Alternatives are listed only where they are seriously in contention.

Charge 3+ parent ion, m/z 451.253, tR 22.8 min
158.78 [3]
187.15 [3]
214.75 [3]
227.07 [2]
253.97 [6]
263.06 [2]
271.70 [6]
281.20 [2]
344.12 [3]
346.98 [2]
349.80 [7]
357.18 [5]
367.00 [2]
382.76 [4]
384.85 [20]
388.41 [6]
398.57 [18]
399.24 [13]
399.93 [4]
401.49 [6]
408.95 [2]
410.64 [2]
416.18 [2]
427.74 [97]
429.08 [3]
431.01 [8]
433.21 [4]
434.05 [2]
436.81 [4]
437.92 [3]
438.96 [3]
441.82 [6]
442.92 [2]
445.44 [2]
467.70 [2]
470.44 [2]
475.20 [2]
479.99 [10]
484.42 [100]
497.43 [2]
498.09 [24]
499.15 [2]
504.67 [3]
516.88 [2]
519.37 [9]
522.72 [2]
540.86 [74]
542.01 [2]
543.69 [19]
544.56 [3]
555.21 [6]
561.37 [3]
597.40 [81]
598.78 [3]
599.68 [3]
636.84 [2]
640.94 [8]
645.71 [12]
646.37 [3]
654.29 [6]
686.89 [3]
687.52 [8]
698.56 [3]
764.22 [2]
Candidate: ASLLLGVHQGNSR
ID confidence: 0.99
Lower-ranked matches: n/a
Mods: none
Intensity explained: 70%
Bond coverage: 7 of 12
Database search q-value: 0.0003
Protein: Sulfatase (Amuc_0451, B2UNH7)
Species: Akkermansia muciniphila
Precursor neutral mass: 1350.737 Da
Stretches of unproven order: H8-R13
Identified fragments: [(484.42, "y9++"), (427.74, "y8++"), (597.40, "y11++"), (540.86, "y10++"), (498.09, "b5"), (384.85, "b4"), (398.57, "y11+++"), (399.24, "y7++"), (640.94, "y12++"), (555.21, "b6"), (253.97, "b3-H2O"), (654.29, "b7"), (158.78, "b2"), (499.15, "b5 M+1")]

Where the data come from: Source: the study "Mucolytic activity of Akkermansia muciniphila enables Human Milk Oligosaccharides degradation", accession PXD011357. Material from Akkermansia muciniphila ATCC BAA-835 was analysed. Recorded for this sample: strain: Muc T (ATCC BAA-835); material: cells; genotype: wild type; medium: basal medium with 0.5% purified mucin; time: 15 h. Digestion enzyme: trypsin. Fragmentation: CID; instrument: LTQ Orbitrap. Fragments were measured at unit resolution, so match them within 0.5 m/z.